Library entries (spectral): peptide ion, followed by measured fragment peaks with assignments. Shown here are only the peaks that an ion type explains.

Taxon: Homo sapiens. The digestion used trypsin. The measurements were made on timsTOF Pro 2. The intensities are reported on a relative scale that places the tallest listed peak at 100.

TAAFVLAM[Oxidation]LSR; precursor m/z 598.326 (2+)
{1023.57, 26} = y9, {952.53, 94} = y8, {934.50, 5} = b9, {805.46, 80} = y7, {741.46, 34} = y7-CH4SO,
{706.39, 100} = y6, {656.37, 45} = b7-H2O, {642.39, 56} = y6-CH4SO, {593.32, 25} = y5, {522.26, 18} = y4,
{391.19, 7} = b4, {318.18, 9} = internal AFV
Confidence: 0.99